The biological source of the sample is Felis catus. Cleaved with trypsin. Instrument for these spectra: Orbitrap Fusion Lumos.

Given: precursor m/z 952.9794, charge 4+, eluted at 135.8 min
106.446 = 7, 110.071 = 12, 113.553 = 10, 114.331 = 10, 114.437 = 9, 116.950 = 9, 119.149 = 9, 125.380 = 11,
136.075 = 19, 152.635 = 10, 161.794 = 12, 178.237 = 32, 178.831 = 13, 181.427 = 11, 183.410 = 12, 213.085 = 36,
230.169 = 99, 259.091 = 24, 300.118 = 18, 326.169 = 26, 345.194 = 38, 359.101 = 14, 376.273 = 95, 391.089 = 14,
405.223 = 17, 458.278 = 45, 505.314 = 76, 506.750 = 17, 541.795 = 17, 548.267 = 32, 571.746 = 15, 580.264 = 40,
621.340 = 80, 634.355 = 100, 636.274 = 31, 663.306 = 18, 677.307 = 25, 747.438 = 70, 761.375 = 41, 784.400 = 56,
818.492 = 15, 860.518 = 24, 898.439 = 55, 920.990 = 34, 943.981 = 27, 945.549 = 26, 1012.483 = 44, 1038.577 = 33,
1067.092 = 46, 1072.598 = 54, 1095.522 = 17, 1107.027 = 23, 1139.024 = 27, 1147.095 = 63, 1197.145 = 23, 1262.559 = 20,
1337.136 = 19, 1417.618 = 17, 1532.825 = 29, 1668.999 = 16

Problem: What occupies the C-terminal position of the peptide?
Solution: K (lysine).

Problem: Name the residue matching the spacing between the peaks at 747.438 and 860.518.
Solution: Gap 113.080: leucine or isoleucine (L/I), residue mass 113.084.

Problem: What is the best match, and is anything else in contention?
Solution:
- [+229.1629]-DIYYNNM[+15.9949]EEVC[+57.0215]GGEK[+229.1629]PYLSPDILEEK[+229.1629], probability 99%

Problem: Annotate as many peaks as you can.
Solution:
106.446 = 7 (n/a), 110.071 = 12 (n/a), 113.553 = 10 (n/a), 114.331 = 10 (n/a), 114.437 = 9 (n/a), 116.950 = 9 (n/a), 119.149 = 9 (n/a), 125.380 = 11 (n/a),
136.075 = 19 (imm. Y), 152.635 = 10 (n/a), 161.794 = 12 (n/a), 178.237 = 32 (n/a), 178.831 = 13 (n/a), 181.427 = 11 (n/a), 183.410 = 12 (n/a), 213.085 = 36 (internal-PD),
230.169 = 99 (tag ion), 259.091 = 24 (internal-EE), 300.118 = 18 (internal-SPD), 326.169 = 26 (internal-PDI), 345.194 = 38 (b1+), 359.101 = 14 (n/a), 376.273 = 95 (y1+), 391.089 = 14 (n/a),
405.223 = 17 (n/a), 458.278 = 45 (b2+), 505.314 = 76 (y2+), 506.750 = 17 (n/a), 541.795 = 17 (n/a), 548.267 = 32 (n/a), 571.746 = 15 (n/a), 580.264 = 40 (n/a),
621.340 = 80 (b3+), 634.355 = 100 (y3+), 636.274 = 31 (n/a), 663.306 = 18 (n/a), 677.307 = 25 (n/a), 747.438 = 70 (y4+), 761.375 = 41 (n/a), 784.400 = 56 (b4+),
818.492 = 15 (n/a), 860.518 = 24 (y5+), 898.439 = 55 (b5+), 920.990 = 34 (n/a), 943.981 = 27 (n/a), 945.549 = 26 (y12++), 1012.483 = 44 (b6+), 1038.577 = 33 (y14++),
1067.092 = 46 (y15++), 1072.598 = 54 (y7+), 1095.522 = 17 (b7-CH4SO+), 1107.027 = 23 (n/a), 1139.024 = 27 (b15++), 1147.095 = 63 (y16++), 1197.145 = 23 (n/a), 1262.559 = 20 (n/a),
1337.136 = 19 (n/a), 1417.618 = 17 (n/a), 1532.825 = 29 (y11+), 1668.999 = 16 (n/a)

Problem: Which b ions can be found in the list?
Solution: b1, b2, b3, b4, b5, b6 and b15.

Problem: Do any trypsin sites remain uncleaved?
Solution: No missed sites.

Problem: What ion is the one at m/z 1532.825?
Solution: Ion: y11+. m/z: 1532.825. Corresponds to the last 11 residues (PYLSPDILEEK), charge 1+.